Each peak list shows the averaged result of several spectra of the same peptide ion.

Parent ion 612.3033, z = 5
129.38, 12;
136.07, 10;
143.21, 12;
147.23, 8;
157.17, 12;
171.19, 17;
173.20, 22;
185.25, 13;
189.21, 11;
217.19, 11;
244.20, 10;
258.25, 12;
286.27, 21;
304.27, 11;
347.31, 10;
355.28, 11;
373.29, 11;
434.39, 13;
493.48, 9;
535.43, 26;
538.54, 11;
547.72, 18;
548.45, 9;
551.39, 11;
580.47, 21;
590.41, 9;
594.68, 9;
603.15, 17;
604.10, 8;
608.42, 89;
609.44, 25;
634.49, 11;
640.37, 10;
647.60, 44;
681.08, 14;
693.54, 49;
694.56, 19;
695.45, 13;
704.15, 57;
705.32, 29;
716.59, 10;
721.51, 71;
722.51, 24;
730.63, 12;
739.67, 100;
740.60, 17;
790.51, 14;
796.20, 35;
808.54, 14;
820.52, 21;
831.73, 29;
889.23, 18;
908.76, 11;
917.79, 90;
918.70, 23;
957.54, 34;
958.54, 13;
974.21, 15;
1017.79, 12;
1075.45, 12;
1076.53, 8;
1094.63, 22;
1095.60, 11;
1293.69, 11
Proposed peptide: GRYSSGLSTDSLGDALALAQHHDAVTGTEK
Match confidence: 99%
PTMs: none; Elemental formula: C128H205N39O48; Calculated monoisotopic mass: 3056.4799 Da; Bond coverage: 20 of 29; Order taken from the database: G1-S5, S11-L12, A19-Q20, D23-A24, G27-E29
Peaks accounted for: 147.23 (y1 +K), 434.39 (y4 +GTE), 535.43 (y5 +T), 634.49 (y6 +V), 820.52 (y8 +DA), 957.54 (y9 +H), 1094.63 (y10 +H), 1293.69 (y12 +AQ), 647.60 (y12^2+), 704.15 (y13^2+ +L), 739.67 (y14^2+ +A), 796.20 (y15^2+ +L), 831.73 (y16^2+ +A), 889.23 (y17^2+ +D), 917.79 (y18^2+ +G), 1017.79 (y20^2+ +SL), 1075.45 (y21^2+ +D), 551.39 (b5), 608.42 (b6 +G), 721.51 (b7 +L), 808.54 (b8 +S), 258.25 (y2-H2O), 590.41 (b6-H2O), 790.51 (b8-H2O), 189.21 (b3^2+ or y3^2+), 136.07 (immonium Y), 609.44 (b6 isotope), 722.51 (b7 isotope), 958.54 (y9 isotope), 1095.60 (y10 isotope)

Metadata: The analysed material came from Zea mays. The fragmentation method was HCD. Expect fragment mass errors of up to 0.5 m/z.